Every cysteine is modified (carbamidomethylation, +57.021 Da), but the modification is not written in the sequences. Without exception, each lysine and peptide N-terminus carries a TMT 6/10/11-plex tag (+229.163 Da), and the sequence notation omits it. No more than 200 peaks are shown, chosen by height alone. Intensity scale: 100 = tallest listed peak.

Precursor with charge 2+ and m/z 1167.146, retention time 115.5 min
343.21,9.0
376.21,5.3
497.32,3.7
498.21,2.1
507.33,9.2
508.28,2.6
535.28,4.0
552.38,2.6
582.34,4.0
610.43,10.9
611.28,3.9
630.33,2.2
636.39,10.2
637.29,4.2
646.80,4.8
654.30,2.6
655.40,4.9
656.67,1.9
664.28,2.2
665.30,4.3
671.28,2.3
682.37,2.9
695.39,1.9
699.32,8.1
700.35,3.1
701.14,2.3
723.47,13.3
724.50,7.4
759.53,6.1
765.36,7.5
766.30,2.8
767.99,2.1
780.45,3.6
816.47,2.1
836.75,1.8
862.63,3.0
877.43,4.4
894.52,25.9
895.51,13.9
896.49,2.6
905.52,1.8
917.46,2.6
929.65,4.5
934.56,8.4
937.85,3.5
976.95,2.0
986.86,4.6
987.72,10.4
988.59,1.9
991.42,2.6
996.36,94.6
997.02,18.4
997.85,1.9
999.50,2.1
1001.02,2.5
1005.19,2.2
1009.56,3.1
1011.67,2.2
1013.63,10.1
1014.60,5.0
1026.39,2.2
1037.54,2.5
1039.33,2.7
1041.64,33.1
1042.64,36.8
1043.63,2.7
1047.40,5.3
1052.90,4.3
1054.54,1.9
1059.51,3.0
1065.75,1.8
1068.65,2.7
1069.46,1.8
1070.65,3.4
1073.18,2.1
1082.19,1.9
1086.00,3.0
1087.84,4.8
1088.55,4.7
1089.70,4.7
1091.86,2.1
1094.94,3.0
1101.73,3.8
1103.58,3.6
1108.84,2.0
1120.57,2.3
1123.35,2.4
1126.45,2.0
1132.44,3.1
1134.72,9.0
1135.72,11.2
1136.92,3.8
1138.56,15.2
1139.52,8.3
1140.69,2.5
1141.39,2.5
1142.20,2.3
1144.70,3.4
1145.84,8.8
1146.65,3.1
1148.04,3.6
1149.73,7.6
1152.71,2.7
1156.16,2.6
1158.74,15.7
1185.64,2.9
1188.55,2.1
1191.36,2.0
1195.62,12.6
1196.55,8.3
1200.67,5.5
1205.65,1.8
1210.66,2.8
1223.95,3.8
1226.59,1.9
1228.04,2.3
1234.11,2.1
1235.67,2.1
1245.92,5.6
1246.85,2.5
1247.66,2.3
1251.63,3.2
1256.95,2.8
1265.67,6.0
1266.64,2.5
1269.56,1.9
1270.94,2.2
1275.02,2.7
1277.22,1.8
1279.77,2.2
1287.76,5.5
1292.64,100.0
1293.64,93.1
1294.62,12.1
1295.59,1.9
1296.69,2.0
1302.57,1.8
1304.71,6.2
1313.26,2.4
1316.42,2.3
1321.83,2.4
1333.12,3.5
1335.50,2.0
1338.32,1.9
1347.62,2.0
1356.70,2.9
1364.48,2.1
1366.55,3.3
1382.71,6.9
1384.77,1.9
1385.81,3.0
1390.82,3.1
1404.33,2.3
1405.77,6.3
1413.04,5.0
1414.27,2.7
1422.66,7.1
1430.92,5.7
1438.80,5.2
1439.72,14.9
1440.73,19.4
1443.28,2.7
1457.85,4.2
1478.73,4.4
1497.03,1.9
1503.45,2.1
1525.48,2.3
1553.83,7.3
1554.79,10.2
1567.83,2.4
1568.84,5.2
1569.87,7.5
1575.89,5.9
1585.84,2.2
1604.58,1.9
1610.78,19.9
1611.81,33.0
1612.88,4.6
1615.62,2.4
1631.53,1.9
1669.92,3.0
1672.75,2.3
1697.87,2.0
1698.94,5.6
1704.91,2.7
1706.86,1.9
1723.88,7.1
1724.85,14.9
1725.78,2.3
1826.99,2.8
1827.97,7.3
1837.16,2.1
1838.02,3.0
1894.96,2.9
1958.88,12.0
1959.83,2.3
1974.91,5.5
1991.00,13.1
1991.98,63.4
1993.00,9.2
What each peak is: y1 +K at 376.21, y2 +M at 507.33, y3 +E at 636.39, y4 +E at 765.36, y7 +PFE at 1138.56, y8 +G at 1195.62, y9 +P at 1292.64, y10 +F at 1439.72, y11 +N at 1553.83, y12 +G at 1610.78, y13 +L at 1723.88, y16 +PGL at 1991.00, y16 2+ at 996.36, b1 +L at 343.21, b3 +PG at 497.32, b4 +L at 610.43, b5 +L at 723.47, b6 +G at 780.45, b8 +NF at 1041.64, b13 at 1568.84, b14 +E at 1697.87, b15 +E at 1826.99, a8 at 1013.63, b7 or y5 at 894.52, y2 isotope at 508.28, b4 isotope at 611.28, y3 isotope at 637.29, b5 isotope at 724.50, y4 isotope at 766.30, y7 isotope at 1139.52, y8 isotope at 1196.55, y9 isotope at 1293.64
Assignment: LPGLLGNFPGPFEEEMK (prob. 99%)
Mods: only the fixed ones | Elemental formula: C103[13C]8H171N21[15N]2O29S | Protein: Acid ceramidase (ASAH1, Q13510) | Species: Homo sapiens | Observed mass: 2332.277 Da

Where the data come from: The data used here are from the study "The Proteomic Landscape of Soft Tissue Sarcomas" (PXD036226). The analysed material came from Homo sapiens. The digesting enzyme was trypsin. Which instrument and fragmentation? Orbitrap Fusion Lumos and CID. Fragment masses are of low resolution, good to about 0.5 m/z.